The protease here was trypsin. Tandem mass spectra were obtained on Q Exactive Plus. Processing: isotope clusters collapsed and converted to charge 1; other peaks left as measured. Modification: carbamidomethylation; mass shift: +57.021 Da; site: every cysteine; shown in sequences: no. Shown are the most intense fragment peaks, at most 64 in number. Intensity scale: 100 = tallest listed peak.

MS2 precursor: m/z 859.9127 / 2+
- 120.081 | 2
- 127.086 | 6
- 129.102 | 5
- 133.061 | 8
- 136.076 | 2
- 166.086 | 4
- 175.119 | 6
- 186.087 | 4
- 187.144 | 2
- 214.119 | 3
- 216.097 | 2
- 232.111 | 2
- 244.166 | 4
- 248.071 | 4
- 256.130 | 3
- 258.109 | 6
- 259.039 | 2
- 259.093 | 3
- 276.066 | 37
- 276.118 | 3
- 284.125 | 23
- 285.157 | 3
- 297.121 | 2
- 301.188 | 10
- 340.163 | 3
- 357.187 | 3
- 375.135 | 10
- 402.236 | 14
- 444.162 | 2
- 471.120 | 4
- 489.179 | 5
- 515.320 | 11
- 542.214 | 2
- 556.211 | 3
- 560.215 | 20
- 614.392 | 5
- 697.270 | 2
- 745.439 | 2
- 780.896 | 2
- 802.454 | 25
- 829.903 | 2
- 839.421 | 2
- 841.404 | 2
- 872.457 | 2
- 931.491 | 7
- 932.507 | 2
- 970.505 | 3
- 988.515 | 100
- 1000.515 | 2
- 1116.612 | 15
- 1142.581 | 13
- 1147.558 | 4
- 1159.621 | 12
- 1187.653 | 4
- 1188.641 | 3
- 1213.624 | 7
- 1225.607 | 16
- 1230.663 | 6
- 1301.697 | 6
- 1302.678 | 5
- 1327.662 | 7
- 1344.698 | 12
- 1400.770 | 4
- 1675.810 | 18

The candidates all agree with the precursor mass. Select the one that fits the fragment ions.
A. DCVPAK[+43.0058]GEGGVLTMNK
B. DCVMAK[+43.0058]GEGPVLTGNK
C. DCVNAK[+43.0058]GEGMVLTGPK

C fits best.

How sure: 0.90
What each peak is: 244.17 -> y2, 301.19 -> y3, 402.24 -> y4, 515.32 -> y5, 614.39 -> y6, 745.44 -> y7, 802.45 -> y8, 931.49 -> y9, 988.52 -> y10, 1159.62 -> y11, 1230.66 -> y12, 1344.70 -> y13, 276.07 -> b2, 375.14 -> b3, 489.18 -> b4, 560.22 -> b5, 129.10 -> y1-H2O, 970.51 -> y10-H2O, 1142.58 -> y11-NH3, 1213.62 -> y12-NH3, 1327.66 -> y13-NH3, 248.07 -> a2, 186.09 -> NA internal, 214.12 -> VN internal, 256.13 -> TGP internal, 285.16 -> VNA internal, 357.19 -> NAK[+43.0058] internal